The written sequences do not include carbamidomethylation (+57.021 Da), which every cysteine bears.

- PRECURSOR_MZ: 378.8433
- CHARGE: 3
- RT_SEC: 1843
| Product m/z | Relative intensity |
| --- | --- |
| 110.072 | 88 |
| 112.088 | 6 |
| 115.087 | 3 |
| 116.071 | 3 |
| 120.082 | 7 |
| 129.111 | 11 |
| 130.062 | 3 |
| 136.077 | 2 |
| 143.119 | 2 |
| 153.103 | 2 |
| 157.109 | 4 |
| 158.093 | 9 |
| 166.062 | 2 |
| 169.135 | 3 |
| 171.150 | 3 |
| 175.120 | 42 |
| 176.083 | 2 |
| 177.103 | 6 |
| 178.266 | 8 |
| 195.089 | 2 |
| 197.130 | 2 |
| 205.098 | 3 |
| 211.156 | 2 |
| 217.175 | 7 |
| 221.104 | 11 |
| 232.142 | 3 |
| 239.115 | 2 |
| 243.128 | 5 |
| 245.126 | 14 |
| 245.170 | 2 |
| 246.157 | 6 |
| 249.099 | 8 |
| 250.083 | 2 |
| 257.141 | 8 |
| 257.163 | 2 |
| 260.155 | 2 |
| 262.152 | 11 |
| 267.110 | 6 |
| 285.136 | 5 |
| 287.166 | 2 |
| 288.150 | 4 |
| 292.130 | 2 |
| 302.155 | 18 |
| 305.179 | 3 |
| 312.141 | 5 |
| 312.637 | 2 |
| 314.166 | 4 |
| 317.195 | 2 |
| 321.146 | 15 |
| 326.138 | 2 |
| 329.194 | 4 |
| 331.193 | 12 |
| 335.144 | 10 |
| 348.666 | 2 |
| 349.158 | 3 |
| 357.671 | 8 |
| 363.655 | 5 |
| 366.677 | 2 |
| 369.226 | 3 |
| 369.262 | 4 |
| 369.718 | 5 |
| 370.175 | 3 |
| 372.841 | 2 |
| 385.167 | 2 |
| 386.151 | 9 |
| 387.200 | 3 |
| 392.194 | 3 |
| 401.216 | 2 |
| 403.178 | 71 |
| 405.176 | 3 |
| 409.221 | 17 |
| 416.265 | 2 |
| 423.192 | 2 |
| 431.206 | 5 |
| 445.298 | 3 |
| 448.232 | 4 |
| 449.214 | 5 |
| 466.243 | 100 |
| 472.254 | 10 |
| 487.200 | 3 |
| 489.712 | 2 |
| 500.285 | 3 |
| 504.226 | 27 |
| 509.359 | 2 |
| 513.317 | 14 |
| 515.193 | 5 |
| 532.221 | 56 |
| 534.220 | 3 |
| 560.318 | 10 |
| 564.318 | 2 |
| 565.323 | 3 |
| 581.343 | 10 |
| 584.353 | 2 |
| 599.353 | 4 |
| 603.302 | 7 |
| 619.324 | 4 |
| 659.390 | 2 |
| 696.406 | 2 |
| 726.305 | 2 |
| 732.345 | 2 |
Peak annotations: 175.120 -> y1, 262.152 -> y2, 409.221 -> y3, 466.243 -> y4, 603.302 -> y5, 302.155 -> y5++, 732.345 -> y6, 366.677 -> y6++, 489.712 -> y8++, 288.150 -> b2, 403.178 -> b3, 532.221 -> b4, 335.144 -> b5++, 726.305 -> b6, 363.655 -> b6++, 157.109 -> y1-H2O, 158.093 -> y1-NH3, 245.126 -> y2-NH3, 392.194 -> y3-NH3, 448.232 -> y4-H2O, 449.214 -> y4-NH3, 357.671 -> y6-H2O++, 385.167 -> b3-H2O, 386.151 -> b3-NH3, 515.193 -> b4-NH3, 326.138 -> b5-H2O++, 260.155 -> a2, 504.226 -> a4, 372.841 -> p-H2O+++, 177.103 -> int. GF-CO, 195.089 -> int. HG, 205.098 -> int. GF, 239.115 -> int. EH-CO, 249.099 -> int. EH-H2O, 267.110 -> int. EH, 292.130 -> int. GFS, 110.072 -> imm(H), 112.088 -> imm(R-NH3), 120.082 -> imm(F)
Plausible peptides:
  RMDEHGFSR [confident]
Modified residues: none
Elemental formula: C46H71N17O15S
Theoretical neutral mass: 1133.5036 Da
Bonds covered: 8 of 8
Source protein: Plasmid partitioning protein RepBc (repBc, Q2K1S8)
Protein positions: 137-145
Taxon: Rhizobium etli
Order not shown by the fragments: none

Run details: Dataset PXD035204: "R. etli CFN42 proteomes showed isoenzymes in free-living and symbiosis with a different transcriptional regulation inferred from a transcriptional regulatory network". The sample under study is from Rhizobium etli CFN 42. Sample conditions: strain: CFN42; material: bacteroids from root nodules; setting: symbiosis with Phaseolus vulgaris; time: 18 days post-inoculation. Protease used: trypsin. Note that the data were acquired on LTQ with HCD fragmentation.